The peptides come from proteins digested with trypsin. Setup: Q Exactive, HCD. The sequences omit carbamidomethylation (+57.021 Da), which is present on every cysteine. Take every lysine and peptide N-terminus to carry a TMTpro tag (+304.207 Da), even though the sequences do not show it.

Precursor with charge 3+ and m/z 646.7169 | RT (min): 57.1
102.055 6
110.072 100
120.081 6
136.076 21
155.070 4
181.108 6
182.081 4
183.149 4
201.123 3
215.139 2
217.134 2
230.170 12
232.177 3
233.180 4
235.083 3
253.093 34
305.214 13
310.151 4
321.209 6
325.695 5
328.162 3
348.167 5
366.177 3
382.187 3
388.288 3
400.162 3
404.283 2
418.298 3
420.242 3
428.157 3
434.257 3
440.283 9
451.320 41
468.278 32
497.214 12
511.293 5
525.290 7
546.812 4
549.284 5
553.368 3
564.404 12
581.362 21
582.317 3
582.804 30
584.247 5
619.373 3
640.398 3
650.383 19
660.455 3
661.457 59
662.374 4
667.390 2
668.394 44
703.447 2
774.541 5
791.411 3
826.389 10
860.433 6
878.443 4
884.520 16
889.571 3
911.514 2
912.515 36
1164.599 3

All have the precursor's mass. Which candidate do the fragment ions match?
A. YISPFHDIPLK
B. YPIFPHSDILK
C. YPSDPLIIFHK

(A)
Matched ions (b and y): 12 for A, 4 for B and 2 for C.

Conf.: 99%
Annotated peaks: 110.072 (Imm-H), 661.457 (y3), 668.394 (b3), 451.320 (y1), 912.515 (b5), 253.093 (int(HD)), 468.278 (b1), 582.804 (b7++), 581.362 (b2), 136.076 (Imm-Y), 650.383 (b3-H2O), 884.520 (a5), 305.214 (whole tag), 564.404 (y2), 497.214 (int(PFHD)), 440.283 (a1), 525.290 (b6++), 120.081 (Imm-F), 774.541 (y4), 382.187 (int(PFH)), 400.162 (int(FHD)), 640.398 (a3), 553.368 (a2), 366.177 (int(HDI)), 889.571 (y5), 1164.599 (b7), 201.123 (int(IS))